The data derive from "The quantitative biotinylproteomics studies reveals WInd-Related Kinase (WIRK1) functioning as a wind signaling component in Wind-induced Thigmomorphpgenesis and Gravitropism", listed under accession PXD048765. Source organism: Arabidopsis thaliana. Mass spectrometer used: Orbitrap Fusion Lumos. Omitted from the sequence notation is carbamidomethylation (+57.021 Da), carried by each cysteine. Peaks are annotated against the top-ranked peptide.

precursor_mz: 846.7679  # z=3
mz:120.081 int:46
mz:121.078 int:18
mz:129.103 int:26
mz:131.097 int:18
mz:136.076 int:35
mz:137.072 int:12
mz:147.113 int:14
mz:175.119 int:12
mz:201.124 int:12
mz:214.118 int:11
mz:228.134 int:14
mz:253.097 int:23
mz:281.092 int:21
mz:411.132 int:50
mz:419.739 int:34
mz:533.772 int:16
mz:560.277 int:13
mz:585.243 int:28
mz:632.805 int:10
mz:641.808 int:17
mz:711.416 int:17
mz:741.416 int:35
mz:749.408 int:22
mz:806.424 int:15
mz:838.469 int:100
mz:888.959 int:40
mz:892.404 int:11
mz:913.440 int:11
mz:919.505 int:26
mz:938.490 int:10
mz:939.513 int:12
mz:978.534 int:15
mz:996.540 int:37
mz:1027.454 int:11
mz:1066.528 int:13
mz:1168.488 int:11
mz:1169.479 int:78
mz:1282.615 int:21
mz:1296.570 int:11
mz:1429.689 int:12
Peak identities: y1 +K = 147.11; y7 = 741.42; y8 +P = 838.47; y8++ = 419.74; y9 +T = 939.51; y10 +G = 996.54; b2 +NV = 214.12; b7 = 806.42; b8 +I = 919.51; b9 +M(+15.99) = 1066.53; b9++ = 533.77; b11 +TD = 1282.62; b11++ = 641.81; b12 +F = 1429.69; y1-H2O = 129.10; y4-NH3++ = 201.12; y10-H2O = 978.53; b11-H2O++ = 632.81; immonium F = 120.08
Peptide: NVVHQLDIM(+15.99)TDFLGTPPPEAISK
Confidence: secure, 99%
Modifications: oxidation on M9
Formula: C113H180N28O36S
Calculated monoisotopic mass: 2537.2836 Da
Error: -0.7 ppm
Intensity explained: 50%
Bonds covered: 11 of 22
Protein match: Mitogen-activated protein kinase 15 (MPK15, Q9C9U4)
Residues: 300-322
Observed mass: 2537.282 Da